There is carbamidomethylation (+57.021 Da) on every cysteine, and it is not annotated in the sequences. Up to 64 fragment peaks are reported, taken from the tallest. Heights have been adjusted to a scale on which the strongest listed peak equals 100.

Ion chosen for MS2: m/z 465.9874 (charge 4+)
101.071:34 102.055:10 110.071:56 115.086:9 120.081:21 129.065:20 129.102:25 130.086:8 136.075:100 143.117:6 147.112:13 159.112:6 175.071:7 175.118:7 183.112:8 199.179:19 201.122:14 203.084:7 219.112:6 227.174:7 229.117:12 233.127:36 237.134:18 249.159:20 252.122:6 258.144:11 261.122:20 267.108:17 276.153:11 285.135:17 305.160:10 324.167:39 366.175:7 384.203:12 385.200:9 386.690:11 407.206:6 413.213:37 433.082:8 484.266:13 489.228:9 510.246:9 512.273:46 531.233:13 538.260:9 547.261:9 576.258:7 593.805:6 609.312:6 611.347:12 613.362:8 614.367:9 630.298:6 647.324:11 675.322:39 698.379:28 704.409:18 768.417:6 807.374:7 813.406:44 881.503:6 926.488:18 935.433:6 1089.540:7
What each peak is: 101.071 is a2, 102.055 is Imm-E, 110.071 is Imm-H, 120.081 is Imm-F, 129.065 is b2, 129.102 is y1-H2O, 130.086 is y1-NH3, 136.075 is Imm-Y, 147.112 is y1, 201.122 is internal LD-CO, 219.112 is internal AF, 229.117 is internal LD, 233.127 is internal YP-CO, 237.134 is internal HV, 258.144 is y2-H2O, 261.122 is internal YP, 267.108 is internal HE, 276.153 is y2, 285.135 is internal FH, 366.175 is internal VHE, 384.203 is internal FHV, 386.690 is b7²⁺, 407.206 is y7²⁺, 413.213 is y3, 489.228 is internal PYLD, 512.273 is y4, 547.261 is internal FHVY, 576.258 is internal PYLDS, 593.805 is y10²⁺, 611.347 is y5, 647.324 is a6, 675.322 is b6, 698.379 is y6, 813.406 is y7, 926.488 is y8, 935.433 is b8, 1089.540 is y9
What it could be: {"GAFHVYPYLDSVVHEK": "99%"}
Calculated monoisotopic mass: 1859.9206 Da | Precursor error: -0.1 ppm | Bond coverage: 11 of 15 | Protein: Cilia- and flagella-associated protein 70 (CFAP70, Q5T0N1) | Order not shown by the fragments: G1-A2, F3-Y6

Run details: Species sampled: Homo sapiens. Experimental condition: material: ejaculated spermatozoa. Proteins were digested with trypsin. Acquired with HCD fragmentation.